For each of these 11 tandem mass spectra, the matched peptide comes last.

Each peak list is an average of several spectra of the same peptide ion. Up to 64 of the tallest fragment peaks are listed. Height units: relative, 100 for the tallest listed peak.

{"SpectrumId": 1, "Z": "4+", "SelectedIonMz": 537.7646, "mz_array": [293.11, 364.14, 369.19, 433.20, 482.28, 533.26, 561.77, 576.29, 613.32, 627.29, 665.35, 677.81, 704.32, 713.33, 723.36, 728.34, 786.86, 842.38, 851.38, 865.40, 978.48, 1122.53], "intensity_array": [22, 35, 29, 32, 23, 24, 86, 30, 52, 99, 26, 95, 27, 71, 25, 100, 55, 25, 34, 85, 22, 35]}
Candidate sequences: {"VLAYEFATMGSLHDMLHGR": "near certain"}
Fragment annotation:
int(YE): 293.11
int(AYE): 364.14
y3: 369.19
y7 2+: 433.20
y4: 482.28
y9 2+: 533.26
y10 2+: 561.77
b5: 576.29
y5: 613.32
y11 2+: 627.29
y12 2+: 677.81
y13-H2O 2+: 704.32
y13 2+: 713.33
b6: 723.36
y6: 728.34
y14 2+: 786.86
y15-H2O 2+: 842.38
y15 2+: 851.38
y7: 865.40
y8: 978.48
y10: 1122.53

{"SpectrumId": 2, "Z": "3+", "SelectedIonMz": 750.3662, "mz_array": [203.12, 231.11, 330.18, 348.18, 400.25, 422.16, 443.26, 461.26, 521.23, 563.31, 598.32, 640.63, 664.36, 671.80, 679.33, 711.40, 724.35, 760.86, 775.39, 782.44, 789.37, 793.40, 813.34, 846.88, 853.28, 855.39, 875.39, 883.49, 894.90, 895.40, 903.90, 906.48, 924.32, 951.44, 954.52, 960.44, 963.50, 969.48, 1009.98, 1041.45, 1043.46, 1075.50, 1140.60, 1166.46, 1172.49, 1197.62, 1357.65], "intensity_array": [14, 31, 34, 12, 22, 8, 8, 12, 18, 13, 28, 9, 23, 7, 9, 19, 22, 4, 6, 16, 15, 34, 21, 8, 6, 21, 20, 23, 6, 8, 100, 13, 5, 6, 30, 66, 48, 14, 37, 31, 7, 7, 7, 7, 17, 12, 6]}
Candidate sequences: {"VMVIGGDGYC[Carbamidomethyl]GWATALHLSNK": "near certain"}
Fragment annotation:
a2: 203.12
b2: 231.11
b3: 330.18
y3: 348.18
b4: 443.26
y4: 461.26
y5: 598.32
y18 3+: 640.63
y12 2+: 679.33
y6: 711.40
y13 2+: 760.86
y7: 782.44
y14 2+: 789.37
y15 2+: 846.88
y16 2+: 875.39
y8: 883.49
b17 2+: 894.90
y17-NH3 2+: 895.40
y17 2+: 903.90
b18 2+: 951.44
y9: 954.52
y18 2+: 960.44
y19 2+: 1009.98
b20-NH3 2+: 1043.46
y20 2+: 1075.50
y10: 1140.60
y11: 1197.62
y12: 1357.65

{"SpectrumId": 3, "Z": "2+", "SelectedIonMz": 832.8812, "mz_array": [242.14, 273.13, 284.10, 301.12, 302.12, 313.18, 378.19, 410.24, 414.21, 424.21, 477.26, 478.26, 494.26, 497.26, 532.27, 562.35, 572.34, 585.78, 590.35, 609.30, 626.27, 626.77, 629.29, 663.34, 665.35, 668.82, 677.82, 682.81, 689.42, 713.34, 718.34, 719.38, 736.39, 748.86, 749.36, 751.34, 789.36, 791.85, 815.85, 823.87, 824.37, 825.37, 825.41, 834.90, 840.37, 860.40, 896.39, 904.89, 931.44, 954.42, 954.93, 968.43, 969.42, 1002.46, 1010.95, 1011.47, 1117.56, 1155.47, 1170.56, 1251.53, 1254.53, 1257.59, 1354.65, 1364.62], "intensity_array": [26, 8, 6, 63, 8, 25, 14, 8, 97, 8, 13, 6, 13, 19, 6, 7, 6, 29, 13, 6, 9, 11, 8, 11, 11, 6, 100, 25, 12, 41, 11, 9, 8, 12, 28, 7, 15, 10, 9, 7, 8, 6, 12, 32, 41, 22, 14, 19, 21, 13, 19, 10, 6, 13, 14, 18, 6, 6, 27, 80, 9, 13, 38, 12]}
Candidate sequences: {"YHLPGETEEDFATR": "very likely"}
Fragment annotation:
a2: 273.13
b2: 301.12
b2 M+1: 302.12
b3: 414.21
y4: 494.26
y5: 609.30
y11 2+: 626.27
y11 2+ M+1: 626.77
y12 2+: 682.81
y13 2+: 751.34
p-H2O 2+: 823.87
p-NH3 2+: 824.37
y8: 968.43
y11: 1251.53
y12: 1364.62

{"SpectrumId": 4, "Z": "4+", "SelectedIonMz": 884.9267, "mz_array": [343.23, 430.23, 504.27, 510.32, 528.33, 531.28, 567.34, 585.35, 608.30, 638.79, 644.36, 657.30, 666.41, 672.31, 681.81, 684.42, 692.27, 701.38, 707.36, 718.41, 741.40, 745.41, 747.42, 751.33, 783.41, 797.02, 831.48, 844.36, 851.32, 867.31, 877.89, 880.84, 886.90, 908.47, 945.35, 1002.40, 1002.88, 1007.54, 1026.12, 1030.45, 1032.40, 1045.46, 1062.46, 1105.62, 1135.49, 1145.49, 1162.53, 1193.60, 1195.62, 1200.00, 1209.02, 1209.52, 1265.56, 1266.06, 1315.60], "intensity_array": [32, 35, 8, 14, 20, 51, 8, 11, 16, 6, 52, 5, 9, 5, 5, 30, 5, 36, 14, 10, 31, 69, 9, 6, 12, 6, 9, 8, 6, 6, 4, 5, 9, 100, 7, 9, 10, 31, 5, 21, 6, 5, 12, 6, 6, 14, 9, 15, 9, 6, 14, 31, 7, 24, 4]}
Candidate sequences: {"VLTLTGVFGTQELHDDGGGC[Carbamidomethyl]DDELVYTLTPASR": "very likely"}
Fragment annotation:
y4: 430.23
y9 2+: 504.27
b5-H2O: 510.32
b5: 528.33
y5: 531.28
b6-H2O: 567.34
b6: 585.35
y6: 644.36
b7-H2O: 666.41
b7: 684.42
y7: 745.41
b8: 831.48
y8: 908.47
y9: 1007.54
b22-H2O 2+: 1135.49
b23-H2O 2+: 1200.00
b23 2+: 1209.02
b23 2+ M+1: 1209.52
b24 2+: 1265.56

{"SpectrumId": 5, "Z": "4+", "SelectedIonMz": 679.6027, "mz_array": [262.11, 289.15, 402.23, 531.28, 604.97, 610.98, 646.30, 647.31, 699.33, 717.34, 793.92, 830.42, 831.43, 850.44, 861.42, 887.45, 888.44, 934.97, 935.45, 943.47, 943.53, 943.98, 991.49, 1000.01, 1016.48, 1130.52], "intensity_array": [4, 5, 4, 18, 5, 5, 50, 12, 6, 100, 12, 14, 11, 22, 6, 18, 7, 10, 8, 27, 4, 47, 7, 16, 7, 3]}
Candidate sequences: {"VPKPW[Oxidation]QNKPLSFFNEGLADELNR": "very likely"}
Fragment annotation:
int(FN): 262.11
y2: 289.15
y3: 402.23
y4: 531.28
y5: 646.30
y5 M+1: 647.31
y6-H2O: 699.33
y6: 717.34
y7: 830.42
y7 M+1: 831.43
b14 2+: 850.44
y15 2+: 861.42
y8: 887.45
y8 M+1: 888.44
b16-NH3 2+: 934.97
b16-NH3 2+ M+1: 935.45
b16 2+: 943.47
b16 2+ M+1: 943.98
b17-NH3 2+: 991.49
b17 2+: 1000.01
y9: 1016.48
y10: 1130.52

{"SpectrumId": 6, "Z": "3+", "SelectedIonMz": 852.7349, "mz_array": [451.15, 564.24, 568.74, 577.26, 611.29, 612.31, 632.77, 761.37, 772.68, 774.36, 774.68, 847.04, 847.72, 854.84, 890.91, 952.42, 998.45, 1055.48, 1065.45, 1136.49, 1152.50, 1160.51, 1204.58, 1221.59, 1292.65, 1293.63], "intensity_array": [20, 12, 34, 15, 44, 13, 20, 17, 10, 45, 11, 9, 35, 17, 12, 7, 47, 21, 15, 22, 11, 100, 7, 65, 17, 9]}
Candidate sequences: {"VHPDDNGTTQAQAPSIYHWFGSK": "very likely"}
Fragment annotation:
b5: 564.24
b11 2+: 568.74
y10 2+: 611.29
b12 2+: 632.77
y6: 761.37
p-NH3 3+: 847.04
b10: 1065.45
b11: 1136.49
y21 2+: 1160.51
y10-NH3: 1204.58
y10: 1221.59
y11: 1292.65

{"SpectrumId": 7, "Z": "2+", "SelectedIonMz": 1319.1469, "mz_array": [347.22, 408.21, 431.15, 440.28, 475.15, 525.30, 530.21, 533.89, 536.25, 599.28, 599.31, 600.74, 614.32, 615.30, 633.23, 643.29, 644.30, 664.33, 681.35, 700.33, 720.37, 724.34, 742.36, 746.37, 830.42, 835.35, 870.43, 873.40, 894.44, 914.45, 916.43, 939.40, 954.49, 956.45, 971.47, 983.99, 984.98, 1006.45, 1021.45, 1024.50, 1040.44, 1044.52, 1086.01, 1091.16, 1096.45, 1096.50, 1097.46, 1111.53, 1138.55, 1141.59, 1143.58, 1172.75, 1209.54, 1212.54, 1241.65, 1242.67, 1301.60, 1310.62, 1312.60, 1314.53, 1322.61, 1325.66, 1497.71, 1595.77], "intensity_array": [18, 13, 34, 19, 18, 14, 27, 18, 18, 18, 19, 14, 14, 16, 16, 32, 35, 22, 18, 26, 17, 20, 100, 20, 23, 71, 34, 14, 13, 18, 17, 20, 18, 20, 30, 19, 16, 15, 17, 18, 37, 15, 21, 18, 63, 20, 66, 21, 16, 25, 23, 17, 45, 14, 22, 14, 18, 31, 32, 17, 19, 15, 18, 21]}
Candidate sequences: {"WDEVLVGATAVVSTLGGFGNEEQMK": "near certain"}
Fragment annotation:
b3: 431.15
b4: 530.21
a5: 615.30
b5: 643.29
b6: 742.36
y7: 835.35
b8: 870.43
b9: 971.47
y9-H2O: 1021.45
b10-H2O: 1024.50
y10: 1096.45
y10 M+1: 1097.46
b11: 1141.59
y11: 1209.54
y15: 1595.77

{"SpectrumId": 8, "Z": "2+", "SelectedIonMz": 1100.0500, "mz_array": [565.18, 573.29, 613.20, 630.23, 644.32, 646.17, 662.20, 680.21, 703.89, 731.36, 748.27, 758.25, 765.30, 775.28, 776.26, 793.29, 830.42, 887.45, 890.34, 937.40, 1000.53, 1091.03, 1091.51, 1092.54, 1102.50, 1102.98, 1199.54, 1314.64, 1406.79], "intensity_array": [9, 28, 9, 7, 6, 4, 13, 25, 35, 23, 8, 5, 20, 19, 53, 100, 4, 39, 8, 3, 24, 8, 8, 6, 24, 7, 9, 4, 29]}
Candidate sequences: {"YNDGDDIPPLVIGVSAPQGSGK": "very likely"}
Fragment annotation:
b5: 565.18
y6: 573.29
y7: 644.32
b6-H2O: 662.20
b6: 680.21
y15 2+: 703.89
y8: 731.36
a7: 765.30
b7-H2O: 775.28
b7-NH3: 776.26
b7: 793.29
y9: 830.42
y10: 887.45
b8: 890.34
y11: 1000.53
p-H2O 2+: 1091.03
p-NH3 2+: 1091.51
b11: 1199.54
y15: 1406.79

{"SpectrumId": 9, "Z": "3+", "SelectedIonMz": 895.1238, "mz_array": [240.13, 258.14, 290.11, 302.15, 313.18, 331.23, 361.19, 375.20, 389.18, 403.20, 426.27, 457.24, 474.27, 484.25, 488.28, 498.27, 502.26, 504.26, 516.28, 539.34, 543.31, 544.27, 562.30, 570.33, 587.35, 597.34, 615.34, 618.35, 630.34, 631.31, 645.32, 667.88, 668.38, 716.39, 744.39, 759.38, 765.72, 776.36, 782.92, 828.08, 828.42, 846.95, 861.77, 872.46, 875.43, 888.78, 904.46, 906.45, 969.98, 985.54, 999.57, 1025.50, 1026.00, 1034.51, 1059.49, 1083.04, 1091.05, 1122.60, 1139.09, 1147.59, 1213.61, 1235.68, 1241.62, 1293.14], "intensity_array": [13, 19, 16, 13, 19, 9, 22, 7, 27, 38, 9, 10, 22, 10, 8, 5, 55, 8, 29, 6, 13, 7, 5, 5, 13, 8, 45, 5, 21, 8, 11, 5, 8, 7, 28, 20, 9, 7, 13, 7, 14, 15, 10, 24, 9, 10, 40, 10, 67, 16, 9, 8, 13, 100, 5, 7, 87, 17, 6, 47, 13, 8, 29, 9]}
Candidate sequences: {"VTGMLLEMDQ[Deamidated]TEVLHLLESPDALK": "near certain"}
Fragment annotation:
b3-H2O: 240.13
b3: 258.14
int(TGM): 290.11
int(GML): 302.15
y3: 331.23
a4: 361.19
b4: 389.18
int(TGML): 403.20
a5: 474.27
b5-H2O: 484.25
b5: 502.26
y5: 543.31
a6: 587.35
b6-H2O: 597.34
b6: 615.34
y11 2+: 618.35
y6: 630.34
y12 2+: 667.88
y12 2+ M+1: 668.38
a7: 716.39
b7: 744.39
y7: 759.38
y14 2+: 782.92
y22 3+: 828.42
y8: 872.46
b8: 875.43
y9: 985.54
y18-H2O 2+: 1026.00
y10: 1122.60
y20-H2O 2+: 1139.09
y21 2+: 1213.61
y11: 1235.68

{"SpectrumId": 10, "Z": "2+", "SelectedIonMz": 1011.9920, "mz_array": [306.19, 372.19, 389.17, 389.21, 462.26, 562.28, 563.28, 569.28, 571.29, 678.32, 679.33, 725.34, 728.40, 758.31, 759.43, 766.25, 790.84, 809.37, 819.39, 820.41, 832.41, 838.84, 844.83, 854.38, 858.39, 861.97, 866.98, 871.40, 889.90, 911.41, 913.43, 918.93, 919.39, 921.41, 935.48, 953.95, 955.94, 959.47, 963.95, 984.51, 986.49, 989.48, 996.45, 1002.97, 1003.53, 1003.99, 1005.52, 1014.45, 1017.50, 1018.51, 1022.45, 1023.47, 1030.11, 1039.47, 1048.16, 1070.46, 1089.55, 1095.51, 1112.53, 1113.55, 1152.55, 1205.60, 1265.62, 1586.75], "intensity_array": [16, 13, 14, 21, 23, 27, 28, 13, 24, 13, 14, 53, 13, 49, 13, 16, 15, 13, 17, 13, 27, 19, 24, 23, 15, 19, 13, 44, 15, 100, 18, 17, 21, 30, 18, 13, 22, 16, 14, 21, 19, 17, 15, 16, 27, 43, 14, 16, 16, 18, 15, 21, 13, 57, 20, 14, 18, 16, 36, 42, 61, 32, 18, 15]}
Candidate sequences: {"VSNAQEELLQWYTENAK": "near certain"}
Fragment annotation:
b4: 372.19
y5: 562.28
y6: 725.34
b7: 758.31
b8-NH3: 854.38
b8: 871.40
y7: 911.41
y15 2+: 918.93
y16-NH3 2+: 953.95
b9: 984.51
p-H2O 2+: 1002.97
y8-NH3: 1022.45
y8: 1039.47
b10-NH3: 1095.51
b10: 1112.53
b10 M+1: 1113.55
y9: 1152.55
y10: 1265.62

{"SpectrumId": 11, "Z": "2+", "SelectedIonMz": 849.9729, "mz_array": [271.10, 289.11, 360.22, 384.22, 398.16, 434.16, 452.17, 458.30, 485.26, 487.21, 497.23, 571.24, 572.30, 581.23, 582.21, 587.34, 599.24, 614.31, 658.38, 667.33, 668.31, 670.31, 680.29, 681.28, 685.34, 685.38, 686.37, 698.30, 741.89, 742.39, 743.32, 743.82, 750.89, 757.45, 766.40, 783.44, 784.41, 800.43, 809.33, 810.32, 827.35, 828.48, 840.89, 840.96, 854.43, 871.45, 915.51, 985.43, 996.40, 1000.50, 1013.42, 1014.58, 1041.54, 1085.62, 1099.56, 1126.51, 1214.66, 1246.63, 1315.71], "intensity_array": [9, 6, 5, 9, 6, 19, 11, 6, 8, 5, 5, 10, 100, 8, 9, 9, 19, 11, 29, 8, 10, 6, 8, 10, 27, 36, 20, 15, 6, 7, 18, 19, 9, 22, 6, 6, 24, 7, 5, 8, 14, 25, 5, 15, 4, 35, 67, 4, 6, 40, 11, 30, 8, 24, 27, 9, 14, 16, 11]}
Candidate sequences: {"VVGQTEAVSAVAEAVLR": "near certain"}
Fragment annotation:
b4: 384.22
y4: 458.30
b5: 485.26
y5: 587.34
b6: 614.31
y6: 658.38
b7-H2O: 667.33
b7-NH3: 668.31
b7: 685.34
y15-H2O 2+: 741.89
y15-H2O 2+ M+1: 742.39
y15 2+: 750.89
y7: 757.45
b8-H2O: 766.40
b8: 784.41
y16 2+: 800.43
y8: 828.48
p-H2O 2+: 840.96
y9: 915.51
y10: 1014.58
b11: 1041.54
y11: 1085.62
y12: 1214.66
y13: 1315.71

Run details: Sample origin: Zea mays. Ion dissociation was performed by CID.